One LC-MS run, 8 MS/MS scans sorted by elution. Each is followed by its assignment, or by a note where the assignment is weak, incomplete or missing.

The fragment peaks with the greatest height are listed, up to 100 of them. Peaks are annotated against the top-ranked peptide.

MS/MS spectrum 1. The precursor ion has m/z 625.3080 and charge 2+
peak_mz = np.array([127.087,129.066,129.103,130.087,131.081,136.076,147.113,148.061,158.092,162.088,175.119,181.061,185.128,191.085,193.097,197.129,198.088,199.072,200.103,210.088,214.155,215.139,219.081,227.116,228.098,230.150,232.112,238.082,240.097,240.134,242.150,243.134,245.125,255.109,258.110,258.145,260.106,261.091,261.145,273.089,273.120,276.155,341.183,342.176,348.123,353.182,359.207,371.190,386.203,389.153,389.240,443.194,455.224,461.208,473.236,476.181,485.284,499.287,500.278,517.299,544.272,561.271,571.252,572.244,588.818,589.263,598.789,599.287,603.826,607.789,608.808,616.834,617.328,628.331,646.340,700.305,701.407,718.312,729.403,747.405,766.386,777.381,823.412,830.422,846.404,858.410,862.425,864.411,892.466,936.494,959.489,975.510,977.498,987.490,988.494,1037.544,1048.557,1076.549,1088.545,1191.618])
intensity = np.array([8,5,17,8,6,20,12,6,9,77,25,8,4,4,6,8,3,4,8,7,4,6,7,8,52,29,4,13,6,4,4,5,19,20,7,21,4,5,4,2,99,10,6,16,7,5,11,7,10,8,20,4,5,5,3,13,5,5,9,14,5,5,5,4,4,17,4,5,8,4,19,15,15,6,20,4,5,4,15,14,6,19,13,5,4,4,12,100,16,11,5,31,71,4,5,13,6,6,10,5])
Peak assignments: y1 +K at 147.113 | y2 +E at 276.155 | y3 +L at 389.240 | y4 +Q at 517.299 | y5 +E at 646.340 | y6 +M at 777.381 | y7 +S at 864.411 | y8 +I at 977.498 | b2 +(cam)-SQ at 273.120 | b3 +I at 386.203 | b4 +S at 473.236 | y1-H2O at 129.103 | y1-NH3 at 130.087 | y2-H2O at 258.145 | y4-H2O at 499.287 | y5-H2O at 628.331 | y7-H2O at 846.404 | y8-H2O at 959.489 | y9-H2O^2 at 544.272 | b2-H2O at 255.109 | b4-H2O at 455.224 | a2 at 245.125 | SME internal at 348.123 | EQL-H2O internal at 353.182 | EQL internal at 371.190 | ISME internal at 461.208 | SMEQ internal at 476.181
Peptide call: (cam)-SQISMEQLEK
Confidence: 75%
Not ruled out: anything else (confidence 25%)

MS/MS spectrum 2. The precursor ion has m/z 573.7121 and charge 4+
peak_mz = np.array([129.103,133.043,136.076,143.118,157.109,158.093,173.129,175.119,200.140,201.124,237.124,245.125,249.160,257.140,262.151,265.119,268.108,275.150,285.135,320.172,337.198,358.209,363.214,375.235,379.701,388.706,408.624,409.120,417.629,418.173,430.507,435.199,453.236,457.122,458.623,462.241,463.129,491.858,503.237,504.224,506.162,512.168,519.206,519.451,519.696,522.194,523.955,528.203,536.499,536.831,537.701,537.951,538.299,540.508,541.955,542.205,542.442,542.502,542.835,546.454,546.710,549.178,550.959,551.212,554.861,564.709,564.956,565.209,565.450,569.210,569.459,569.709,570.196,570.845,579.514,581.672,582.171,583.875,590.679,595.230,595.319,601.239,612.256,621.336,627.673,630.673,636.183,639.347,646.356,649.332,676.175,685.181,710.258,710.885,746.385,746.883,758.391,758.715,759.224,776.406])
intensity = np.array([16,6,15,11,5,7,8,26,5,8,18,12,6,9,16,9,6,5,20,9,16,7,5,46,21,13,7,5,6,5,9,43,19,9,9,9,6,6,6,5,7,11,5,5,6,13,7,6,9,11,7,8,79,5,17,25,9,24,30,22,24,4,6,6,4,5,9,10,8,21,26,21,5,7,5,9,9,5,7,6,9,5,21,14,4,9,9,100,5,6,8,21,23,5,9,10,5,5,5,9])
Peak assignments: y1 +R at 175.119 | y2 +S at 262.151 | y3 +L at 375.235 | y4 +Y at 538.299 | y5 +T at 639.347 | y6 +H at 776.406 | y6^2 at 388.706 | y7^2 +F at 462.241 | b2 +RY at 320.172 | b3 +D at 435.199 | b4 +C(cam) at 595.230 | b5 +D at 710.258 | b9^2 at 627.673 | b10^2 +D at 685.181 | b11^2 +F at 758.715 | y1-H2O at 157.109 | y1-NH3 at 158.093 | y2-NH3 at 245.125 | y3-NH3 at 358.209 | y5-H2O at 621.336 | y6-H2O at 758.391 | y6-H2O^2 at 379.701 | y7-H2O^2 at 453.236 | b3-NH3 at 418.173 | b10-H2O^2 at 676.175 | precursor-H2O^4 at 569.210 | precursor-NH3^4 at 569.459 | LS-CO internal at 173.129 | LS internal at 201.124 | TY-CO internal at 237.124 | FH-CO internal at 257.140 | TY internal at 265.119 | FH internal at 285.135 | immonium C(cam) at 133.043 | immonium Y at 136.076 | precursor-NH3^4 M+1 at 569.709 | b11^2 M+1 at 759.224
Peptide call: RYDC(cam)DC(cam)DC(cam)ADFHTYLSR and a calcium ion in place of two protons (+37.947 Da), position not fixed by the fragments
Confidence: 90%
From protein: Gamma-crystallin S (CRYGS, P22914)

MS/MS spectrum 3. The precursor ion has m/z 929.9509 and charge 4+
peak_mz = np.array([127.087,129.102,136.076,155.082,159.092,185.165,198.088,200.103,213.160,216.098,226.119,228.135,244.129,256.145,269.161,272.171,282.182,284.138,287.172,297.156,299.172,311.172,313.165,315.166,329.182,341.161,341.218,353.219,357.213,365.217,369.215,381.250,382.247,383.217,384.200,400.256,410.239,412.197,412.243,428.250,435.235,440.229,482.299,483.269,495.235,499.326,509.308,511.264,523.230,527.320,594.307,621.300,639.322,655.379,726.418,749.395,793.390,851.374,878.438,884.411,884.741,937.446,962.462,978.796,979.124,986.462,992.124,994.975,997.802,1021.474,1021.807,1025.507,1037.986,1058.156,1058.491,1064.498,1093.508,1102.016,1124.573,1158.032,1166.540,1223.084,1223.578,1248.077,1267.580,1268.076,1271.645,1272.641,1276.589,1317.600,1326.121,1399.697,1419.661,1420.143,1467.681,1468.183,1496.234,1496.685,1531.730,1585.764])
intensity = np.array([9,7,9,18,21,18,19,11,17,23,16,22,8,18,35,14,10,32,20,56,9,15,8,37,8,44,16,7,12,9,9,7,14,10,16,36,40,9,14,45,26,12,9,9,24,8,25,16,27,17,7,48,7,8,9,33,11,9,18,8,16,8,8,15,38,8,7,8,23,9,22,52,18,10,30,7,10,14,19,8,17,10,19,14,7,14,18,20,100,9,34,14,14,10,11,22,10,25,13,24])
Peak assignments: -
Peptide call: no peptide assigned

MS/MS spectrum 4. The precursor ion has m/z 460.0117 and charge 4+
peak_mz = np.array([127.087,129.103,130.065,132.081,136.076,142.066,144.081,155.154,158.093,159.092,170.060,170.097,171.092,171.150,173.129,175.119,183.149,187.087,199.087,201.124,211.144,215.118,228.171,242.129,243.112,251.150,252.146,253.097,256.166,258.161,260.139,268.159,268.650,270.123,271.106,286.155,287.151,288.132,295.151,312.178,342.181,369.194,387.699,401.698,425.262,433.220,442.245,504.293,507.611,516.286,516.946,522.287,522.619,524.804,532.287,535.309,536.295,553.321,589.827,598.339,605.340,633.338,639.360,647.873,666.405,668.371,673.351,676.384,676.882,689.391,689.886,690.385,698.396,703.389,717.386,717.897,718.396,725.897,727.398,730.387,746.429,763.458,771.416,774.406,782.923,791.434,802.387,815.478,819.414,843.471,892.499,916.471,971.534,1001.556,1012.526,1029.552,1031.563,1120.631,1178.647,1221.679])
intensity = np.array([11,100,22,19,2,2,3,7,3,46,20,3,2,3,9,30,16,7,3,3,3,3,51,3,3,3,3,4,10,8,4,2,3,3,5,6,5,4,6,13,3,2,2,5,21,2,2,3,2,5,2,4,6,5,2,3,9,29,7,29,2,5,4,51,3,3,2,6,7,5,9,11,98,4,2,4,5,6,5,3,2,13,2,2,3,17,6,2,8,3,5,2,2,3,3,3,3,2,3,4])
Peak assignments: y1 +R at 175.119 | y2 +H at 312.178 | y3 +L at 425.262 | y4 +Q at 553.321 | y5 +I at 666.405 | y6 +P at 763.458 | y7 +E at 892.499 | y8^2 +R at 524.804 | y9^2 +F at 598.339 | y10^2 +V at 647.873 | y11^2 +T at 698.396 | y12^2 +W at 791.434 | b2 +(cam)-VV at 256.166 | b3 +W at 442.245 | y1-NH3 at 158.093 | y2-NH3 at 295.151 | y4-H2O at 535.309 | y4-NH3 at 536.295 | y4-NH3^2 at 268.650 | y6-NH3 at 746.429 | y8-NH3^2 at 516.286 | y9-NH3 at 1178.647 | y9-NH3^2 at 589.827 | y10-NH3^2 at 639.360 | y11-H2O^2 at 689.391 | y11-NH3^2 at 689.886 | y12-NH3^2 at 782.923 | b6-H2O at 771.416 | a1 at 129.103 | a2 at 228.171 | TV-CO internal at 173.129 | PI-CO internal at 183.149 | TV internal at 201.124 | PI internal at 211.144 | LH internal at 251.150 | VW-CO internal at 258.161 | WT-CO internal at 260.139 | WT-H2O internal at 270.123 | VW internal at 286.155 | WT internal at 288.132 | FRE internal at 433.220 | TVFR internal at 504.293 | VFRE internal at 532.287 | immonium W at 159.092 | y11-NH3^2 M+1 at 690.385
Peptide call: (cam)-VVWTVFREPIQLHR
Confidence: 65%
Not ruled out: anything else (confidence 35%)

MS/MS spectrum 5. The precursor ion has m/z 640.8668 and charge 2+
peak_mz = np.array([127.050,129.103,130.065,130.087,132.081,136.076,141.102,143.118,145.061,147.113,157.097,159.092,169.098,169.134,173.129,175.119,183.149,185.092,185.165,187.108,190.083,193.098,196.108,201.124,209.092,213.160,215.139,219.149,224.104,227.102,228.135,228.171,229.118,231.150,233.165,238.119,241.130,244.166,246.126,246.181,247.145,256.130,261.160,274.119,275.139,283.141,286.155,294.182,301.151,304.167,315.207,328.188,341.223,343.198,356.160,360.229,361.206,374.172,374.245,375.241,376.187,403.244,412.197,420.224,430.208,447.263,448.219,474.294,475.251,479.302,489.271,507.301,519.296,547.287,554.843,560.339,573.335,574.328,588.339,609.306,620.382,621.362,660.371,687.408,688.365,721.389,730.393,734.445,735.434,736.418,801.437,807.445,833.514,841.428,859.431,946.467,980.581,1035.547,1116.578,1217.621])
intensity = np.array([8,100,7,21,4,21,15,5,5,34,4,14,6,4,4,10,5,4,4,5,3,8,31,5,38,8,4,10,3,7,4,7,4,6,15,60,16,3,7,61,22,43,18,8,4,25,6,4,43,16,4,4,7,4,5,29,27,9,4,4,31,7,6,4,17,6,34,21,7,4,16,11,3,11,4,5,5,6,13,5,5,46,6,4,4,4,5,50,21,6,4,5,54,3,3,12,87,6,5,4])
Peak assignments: y1 +K at 147.113 | y2 +V at 246.181 | y3 +D at 361.206 | y4 +L at 474.294 | y5 +F at 621.362 | y6 +I at 734.445 | y7 +V at 833.514 | y8 +F at 980.581 | y9^2 +K at 554.843 | b2 +(cam)-DK at 301.151 | b3 +F at 448.219 | b4 +V at 547.287 | b5 +I at 660.371 | b6 +F at 807.445 | b8 +LD at 1035.547 | y1-H2O at 129.103 | y1-NH3 at 130.087 | y2-H2O at 228.171 | y3-H2O at 343.198 | b2-H2O at 283.141 | b3-H2O at 430.208 | a1 at 145.061 | a3 at 420.224 | a4 at 519.296 | LDV internal at 328.188 | FVI internal at 360.229 | IFL internal at 374.245 | KFV internal at 375.241 | FLD internal at 376.187 | IFLD internal at 489.271 | FVIF internal at 507.301
Peptide call: (cam)-DKFVIFLDVK
Confidence: 80%
Not ruled out: D(cam)KFVIFLDVK (confidence 10%)
The doubt is over which residue is modified.
From protein: Alpha-crystallin A chain (CRYAA, P02489)

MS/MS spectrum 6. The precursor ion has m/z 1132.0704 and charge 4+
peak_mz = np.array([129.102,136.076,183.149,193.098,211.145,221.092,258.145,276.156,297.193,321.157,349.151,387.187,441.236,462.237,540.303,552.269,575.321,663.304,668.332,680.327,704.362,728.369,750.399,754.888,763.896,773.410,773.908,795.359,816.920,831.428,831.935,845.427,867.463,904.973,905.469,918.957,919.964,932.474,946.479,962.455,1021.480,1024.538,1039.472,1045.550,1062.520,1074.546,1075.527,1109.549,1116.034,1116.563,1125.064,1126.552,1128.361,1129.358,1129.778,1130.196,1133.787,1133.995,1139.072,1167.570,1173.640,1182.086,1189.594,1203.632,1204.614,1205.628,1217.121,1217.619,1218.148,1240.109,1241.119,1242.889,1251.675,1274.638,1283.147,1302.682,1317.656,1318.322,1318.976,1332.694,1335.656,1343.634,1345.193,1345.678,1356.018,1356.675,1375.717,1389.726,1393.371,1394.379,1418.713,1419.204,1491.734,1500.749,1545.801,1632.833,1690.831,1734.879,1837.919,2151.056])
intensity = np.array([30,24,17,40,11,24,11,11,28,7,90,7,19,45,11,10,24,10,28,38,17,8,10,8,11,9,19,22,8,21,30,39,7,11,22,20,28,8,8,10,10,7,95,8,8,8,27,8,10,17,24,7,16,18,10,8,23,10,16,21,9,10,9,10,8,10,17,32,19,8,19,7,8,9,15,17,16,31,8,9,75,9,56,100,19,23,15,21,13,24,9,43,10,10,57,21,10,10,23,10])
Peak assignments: y2 +EK at 276.156 | y4 +FE at 552.269 | y5 +Q at 680.327 | y6 +N(deam) at 795.359 | y8 +PF at 1039.472 | y9 +K at 1167.570 | y11 +PA at 1335.656 | y11^2 at 668.332 | y13 +PL at 1545.801 | y13^2 at 773.410 | y14 +S at 1632.833 | y14^2 at 816.920 | y19^2 at 1075.527 | y20^2 +V at 1125.064 | y21^2 +E at 1189.594 | y22^2 +T at 1240.109 | y24^2 +PL at 1345.193 | y25^2 +F at 1418.713 | y33^3 at 1274.638 | y34^3 +E at 1317.656 | b2 +GY at 221.092 | b3 +Q at 349.151 | b4 +L at 462.237 | b5 +L at 575.321 | b6 +E at 704.362 | b8 +EE at 962.455 | b10 +KI at 1203.632 | b11 +V at 1302.682 | b12 +S at 1389.726 | b13^2 +H at 763.896 | b14^2 +Y at 845.427 | b15^2 +F at 918.957 | b18^2 +PLT at 1074.546 | b19^2 +E at 1139.072 | b21^2 +VG at 1217.121 | y1-H2O at 129.102 | y2-H2O at 258.145 | y3-H2O at 387.187 | y5-NH3 at 663.304 | y8-H2O at 1021.480 | y20-NH3^2 at 1116.563 | y26-NH3^2 at 1491.734 | y32-H2O^2 at 1837.919 | b13-H2O^2 at 754.888 | b31-H2O^2 at 1734.879 | a2 at 193.098 | a3 at 321.157 | PL-CO internal at 183.149 | PL internal at 211.145 | PAK internal at 297.193 | PLTE internal at 441.236 | PLTEV internal at 540.303 | immonium Y at 136.076 | b21^2 M+1 at 1217.619
Peptide call: GYQLLEEEKIVSHYFPLTEVGMVETSPLPAKPFN(deam)QFEEK
Confidence: 95%
Calculated mass: 4524.2451 Da
From protein: Gap junction alpha-8 protein (GJA8, P48165)
Order taken from the database: G1-Y2, K9-I10, P16-L17, M22-T25, P27-L28, P29-A30, P32-F33, F36-E37, E38-K39

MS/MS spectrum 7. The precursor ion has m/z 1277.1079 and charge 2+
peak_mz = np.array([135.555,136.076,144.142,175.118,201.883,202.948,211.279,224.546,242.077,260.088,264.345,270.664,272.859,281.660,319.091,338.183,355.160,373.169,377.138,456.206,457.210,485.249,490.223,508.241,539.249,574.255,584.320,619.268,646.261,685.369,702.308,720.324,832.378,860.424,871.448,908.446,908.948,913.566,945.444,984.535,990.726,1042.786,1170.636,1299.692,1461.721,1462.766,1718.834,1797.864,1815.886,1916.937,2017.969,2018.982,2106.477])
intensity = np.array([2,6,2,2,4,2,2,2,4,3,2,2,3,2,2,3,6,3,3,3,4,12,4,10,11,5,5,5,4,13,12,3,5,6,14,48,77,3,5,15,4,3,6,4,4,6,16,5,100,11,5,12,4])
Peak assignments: y1 +R at 175.118 | y2 +Y at 338.183 | y3 +F at 485.249 | y4 +V at 584.320 | y5 +T at 685.369 | y6 +W at 871.448 | y7 +L at 984.535 | y9 +SV at 1170.636 | y13 at 1718.834 | y14 +P at 1815.886 | y14^2 at 908.446 | y15 +T at 1916.937 | y16 +T at 2017.969 | y14-H2O at 1797.864 | b3-NH3 at 319.091 | b6-H2O at 619.268 | b7-H2O at 720.324 | N(deam)GS-H2O internal at 242.077 | N(deam)GS internal at 260.088 | N(deam)GSL internal at 373.169 | PPC(cam)YQ internal at 646.261 | immonium Y at 136.076 | y14^2 M+1 at 908.948
Peptide call: YN(deam)GSLTTPPC(cam)YQSVLWTVFYR
Confidence: 90%
Calculated mass: 2552.2046 Da
From protein: Carbonic anhydrase 14 (CA14, Q9ULX7)
Order taken from the database: Y1-L5, P9-Q12, S13-V14

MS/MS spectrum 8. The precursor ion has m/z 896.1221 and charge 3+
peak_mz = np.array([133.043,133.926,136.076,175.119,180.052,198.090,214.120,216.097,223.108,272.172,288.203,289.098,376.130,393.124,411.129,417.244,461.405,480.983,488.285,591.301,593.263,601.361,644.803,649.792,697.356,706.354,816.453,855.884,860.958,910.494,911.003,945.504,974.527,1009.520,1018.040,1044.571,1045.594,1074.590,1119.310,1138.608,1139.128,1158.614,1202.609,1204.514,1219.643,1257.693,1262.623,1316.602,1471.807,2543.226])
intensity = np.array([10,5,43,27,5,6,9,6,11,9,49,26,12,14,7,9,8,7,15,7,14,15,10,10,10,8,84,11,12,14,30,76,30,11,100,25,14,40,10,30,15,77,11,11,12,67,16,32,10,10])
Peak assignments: -
Peptide call: no reliable match

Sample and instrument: The sample material stems from Homo sapiens. Sample details: material: lens fiber cells; extract: urea-insoluble fraction. Enzyme used for proteolysis: trypsin. The instrument in this experiment was Q Exactive; ions were fragmented by HCD.